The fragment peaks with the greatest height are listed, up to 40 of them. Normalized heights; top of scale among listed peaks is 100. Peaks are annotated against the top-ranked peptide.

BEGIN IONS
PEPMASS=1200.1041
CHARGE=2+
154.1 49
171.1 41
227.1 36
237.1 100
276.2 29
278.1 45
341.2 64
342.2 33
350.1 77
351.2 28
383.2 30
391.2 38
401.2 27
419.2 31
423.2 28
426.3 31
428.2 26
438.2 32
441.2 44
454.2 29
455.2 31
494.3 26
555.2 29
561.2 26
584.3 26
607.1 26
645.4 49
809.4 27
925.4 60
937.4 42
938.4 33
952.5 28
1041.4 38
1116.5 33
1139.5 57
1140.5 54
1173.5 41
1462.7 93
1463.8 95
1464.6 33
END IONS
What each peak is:
y8	925.4
y10 +VD	1139.5
y13 +PLI	1462.7
b2 +VH	237.1
b3 +L	350.1
b5 +SG	494.3
b9	937.4
b4-H2O	419.2
y13 iso1	1463.8
Interpretation: VHLSGENAEPLIVDTFLC(cam)ATGR
Reliability: fairly high
Calculated mass: 2398.1951 Da | Backbone bonds with an ion: 6 of 21 | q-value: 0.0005 | Source protein: Glutathione reductase (Tery_4747, Q10VM1) | Neutral mass: 2398.194 Da

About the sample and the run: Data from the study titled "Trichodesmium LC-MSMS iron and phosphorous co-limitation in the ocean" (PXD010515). The sample analysed here came from Trichodesmium erythraeum IMS101. Protease: trypsin. Measurements were performed with Orbitrap Fusion as the instrument. Expect fragment mass errors of up to 0.5 m/z.